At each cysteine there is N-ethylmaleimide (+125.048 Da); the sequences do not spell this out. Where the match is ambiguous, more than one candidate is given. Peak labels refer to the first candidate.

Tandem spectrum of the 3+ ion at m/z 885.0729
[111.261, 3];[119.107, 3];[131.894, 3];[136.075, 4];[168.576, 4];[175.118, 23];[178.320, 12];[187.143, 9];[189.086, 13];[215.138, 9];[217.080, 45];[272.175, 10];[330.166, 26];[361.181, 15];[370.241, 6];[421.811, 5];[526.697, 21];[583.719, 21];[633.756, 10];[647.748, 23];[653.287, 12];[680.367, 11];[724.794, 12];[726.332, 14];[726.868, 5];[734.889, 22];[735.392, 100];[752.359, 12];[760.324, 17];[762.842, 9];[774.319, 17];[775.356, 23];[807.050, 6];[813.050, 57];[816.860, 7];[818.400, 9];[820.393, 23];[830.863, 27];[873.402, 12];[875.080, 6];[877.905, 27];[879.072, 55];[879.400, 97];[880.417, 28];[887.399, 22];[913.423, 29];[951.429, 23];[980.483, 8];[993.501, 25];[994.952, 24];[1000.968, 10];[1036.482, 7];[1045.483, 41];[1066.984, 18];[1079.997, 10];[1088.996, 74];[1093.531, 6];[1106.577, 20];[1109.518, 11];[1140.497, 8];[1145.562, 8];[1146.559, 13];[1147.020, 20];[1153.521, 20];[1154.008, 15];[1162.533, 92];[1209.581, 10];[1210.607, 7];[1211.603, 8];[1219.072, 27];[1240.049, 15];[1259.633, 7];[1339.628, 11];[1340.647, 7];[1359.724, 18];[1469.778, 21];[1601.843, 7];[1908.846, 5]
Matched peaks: 175.12 = y1, 361.18 = y3, 653.29 = y5, 752.36 = y6, 880.42 = y7, 993.50 = y8, 1106.58 = y9, 1359.72 = y12, 680.37 = y12(2+), 1601.84 = y14, 877.91 = y15(2+), 913.42 = y16(2+), 994.95 = y17(2+), 1045.48 = y18(2+), 1089.00 = y19(2+), 1162.53 = y20(2+), 775.36 = y20(3+), 1219.07 = y21(2+), 813.05 = y21(3+), 217.08 = b2, 330.17 = b3, 1469.78 = y13-H2O, 735.39 = y13-H2O(2+), 1036.48 = y18-H2O(2+), 1080.00 = y19-H2O(2+), 1153.52 = y20-H2O(2+), 1154.01 = y20-NH3(2+), 189.09 = a2, 879.07 = parent-H2O(3+), 879.40 = parent-NH3(3+), 136.08 = immonium Y
Peptide candidates:
1. SEIFSTYADNQPGVLIQVYEGER plus a calcium ion in place of two protons (+37.947 Da), site not determined 90%
Neutral mass: 2652.197 Da

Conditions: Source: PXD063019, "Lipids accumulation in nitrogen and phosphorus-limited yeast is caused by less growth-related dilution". Organisms in this study: Yarrowia lipolytica and Rhodotorula toruloides. Conditions of this sample: strain: IFO0880; material: cells; method: label-free data-dependent acquisition, Orbitrap Fusion Lumos. The peptides result from digestion with trypsin. Fragmentation type: HCD.